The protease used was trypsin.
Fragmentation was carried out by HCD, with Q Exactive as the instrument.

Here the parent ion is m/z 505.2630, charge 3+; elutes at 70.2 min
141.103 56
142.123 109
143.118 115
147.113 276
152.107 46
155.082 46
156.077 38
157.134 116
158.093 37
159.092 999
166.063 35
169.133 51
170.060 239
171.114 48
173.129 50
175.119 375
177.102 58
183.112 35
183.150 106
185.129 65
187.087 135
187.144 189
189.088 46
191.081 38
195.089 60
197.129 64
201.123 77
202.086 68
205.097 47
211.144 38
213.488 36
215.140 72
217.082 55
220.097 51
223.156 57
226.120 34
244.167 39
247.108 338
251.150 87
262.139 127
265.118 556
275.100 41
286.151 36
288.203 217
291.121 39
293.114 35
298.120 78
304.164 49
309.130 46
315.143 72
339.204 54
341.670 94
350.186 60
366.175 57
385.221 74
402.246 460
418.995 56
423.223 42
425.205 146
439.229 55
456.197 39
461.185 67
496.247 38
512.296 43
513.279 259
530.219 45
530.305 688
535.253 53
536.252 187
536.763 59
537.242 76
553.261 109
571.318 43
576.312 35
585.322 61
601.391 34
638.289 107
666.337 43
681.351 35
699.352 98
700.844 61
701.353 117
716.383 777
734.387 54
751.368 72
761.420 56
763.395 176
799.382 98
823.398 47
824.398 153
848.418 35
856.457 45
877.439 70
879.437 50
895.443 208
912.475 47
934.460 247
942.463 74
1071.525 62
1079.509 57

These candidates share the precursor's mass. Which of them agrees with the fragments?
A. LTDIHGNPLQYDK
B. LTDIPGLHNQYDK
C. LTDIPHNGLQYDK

A, that is, LTDIHGNPLQYDK. Tally of matched b and y ions: 14 for A, 7 for B and 9 for C.

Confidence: 90%
Fragment assignments: y1 (147.113), a2 (187.144), b2-H2O (197.129), b2 (215.140), y2 (262.139), y3 (425.205), y7(2+) (439.229), y4-H2O (535.253), y4 (553.261), y5 (666.337), y12(2+) (700.844), b7 (751.368), y6 (763.395), b8 (848.418), y7 (877.439), y8 (934.460), y9 (1071.525)